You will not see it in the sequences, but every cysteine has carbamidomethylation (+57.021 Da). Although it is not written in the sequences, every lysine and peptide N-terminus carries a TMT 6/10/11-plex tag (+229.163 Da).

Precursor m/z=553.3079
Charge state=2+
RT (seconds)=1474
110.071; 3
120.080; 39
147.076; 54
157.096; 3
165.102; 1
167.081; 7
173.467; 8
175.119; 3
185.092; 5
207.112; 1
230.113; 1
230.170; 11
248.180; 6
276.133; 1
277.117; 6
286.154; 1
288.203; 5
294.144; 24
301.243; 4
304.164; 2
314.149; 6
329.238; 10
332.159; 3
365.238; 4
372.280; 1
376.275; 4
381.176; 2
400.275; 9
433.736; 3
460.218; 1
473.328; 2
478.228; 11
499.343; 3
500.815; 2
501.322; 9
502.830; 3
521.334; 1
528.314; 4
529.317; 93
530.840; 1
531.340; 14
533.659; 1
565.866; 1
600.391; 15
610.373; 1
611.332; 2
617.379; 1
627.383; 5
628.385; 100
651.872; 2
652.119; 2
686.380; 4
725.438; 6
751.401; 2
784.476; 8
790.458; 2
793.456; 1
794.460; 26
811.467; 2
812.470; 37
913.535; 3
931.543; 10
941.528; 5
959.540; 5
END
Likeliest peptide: VAEVPSFQ - 99%
Matched intensity: 83%
Bonds covered: 7 of 7
Protein: Glucanase (CTHT_0050750, G0SD43)
Protein positions: 155-162
Taxon: Chaetomium thermophilum
Residues the ladder does not order: none
Peak annotations: immonium F = 120.080; y_1 = 147.076; int PS-CO = 157.096; int PS-H2O = 167.081; int PS = 185.092; whole tag = 230.170; y_2-H2O = 276.133; y_2-NH3 = 277.117; y_2 = 294.144; a_1 = 301.243; int PSF-H2O = 314.149; b_1 = 329.238; int PSF = 332.159; a_2 = 372.280; y_3 = 381.176; b_2 = 400.275; y_4-H2O = 460.218; y_4 = 478.228; a_3 = 501.322; b_3 = 529.317; a_4 = 600.391; b_4-H2O = 610.373; b_4 = 628.385; b_5 = 725.438; a_6 = 784.476; b_6-H2O = 794.460; b_6 = 812.470; a_7 = 931.543; b_7-H2O = 941.528; b_7 = 959.540

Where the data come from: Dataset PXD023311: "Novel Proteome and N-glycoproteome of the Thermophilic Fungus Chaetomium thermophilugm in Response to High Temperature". The sample under study is from Thermochaetoides thermophila. Sample conditions: strain: CGMCC 3.17990; material: mycelium; medium: CCM medium; time: 3 days growth; temperature: 30, 50 and 55 °C mixed in one TMT set; fraction: 16. Digestion was done with trypsin. Mass spectrometer Q Exactive Plus, fragmentation HCD.